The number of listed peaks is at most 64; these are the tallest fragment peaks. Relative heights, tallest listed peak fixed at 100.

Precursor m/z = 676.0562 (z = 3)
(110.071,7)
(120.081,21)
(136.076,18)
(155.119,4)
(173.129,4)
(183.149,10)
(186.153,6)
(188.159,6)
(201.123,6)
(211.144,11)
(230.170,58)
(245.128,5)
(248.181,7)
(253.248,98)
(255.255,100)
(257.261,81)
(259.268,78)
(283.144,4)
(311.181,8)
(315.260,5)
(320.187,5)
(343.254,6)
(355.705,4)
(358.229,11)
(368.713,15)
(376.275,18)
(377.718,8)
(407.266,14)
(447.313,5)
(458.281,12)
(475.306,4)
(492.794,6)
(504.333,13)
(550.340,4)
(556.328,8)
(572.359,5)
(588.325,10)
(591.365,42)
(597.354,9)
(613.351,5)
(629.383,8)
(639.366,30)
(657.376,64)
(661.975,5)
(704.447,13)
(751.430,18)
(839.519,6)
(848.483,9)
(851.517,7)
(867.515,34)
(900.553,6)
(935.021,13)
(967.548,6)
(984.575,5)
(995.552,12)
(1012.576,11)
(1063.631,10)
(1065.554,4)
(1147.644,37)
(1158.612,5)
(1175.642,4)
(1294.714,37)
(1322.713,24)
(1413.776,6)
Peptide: (+229.16)-LDRPGPFYFISGAK(+229.16) (almost certain)
Chemical formula: C91[13C]8H150N20[15N]2O23; Share of listed intensity explained: 36%; Backbone bonds with an ion: 9 of 13; Protein match: Phytocyanin domain-containing protein (KIW84_051134, A0A9D4WNC8); Location: 101-114; Species: Pisum sativum; Order not shown by the fragments: R3-F7
Fragment matches:
ion	m/z
y1+	376.275
y2+	447.313
y3+	504.333
y4+	591.365
y5+	704.447
y6+	851.517
b1+	343.254
b2+	458.281
b7+	1012.576
b8+	1175.642
b8++	588.325
b9+	1322.713
b3-NH3+	597.354
b5-NH3+	751.430
b6-NH3+	848.483
b7-NH3+	995.552
b8-NH3+	1158.612
a1+	315.260
a8+	1147.644
a9+	1294.714
internal RPG	311.181
immonium F	120.081
immonium Y	136.076
intact tag	230.170

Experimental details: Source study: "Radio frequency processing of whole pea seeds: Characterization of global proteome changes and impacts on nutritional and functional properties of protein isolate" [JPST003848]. organism=Lathyrus oleraceus subsp. oleraceus. Experimental condition: material: seed protein isolate. Enzyme used for proteolysis: trypsin. Instrument for these spectra: Q Exactive.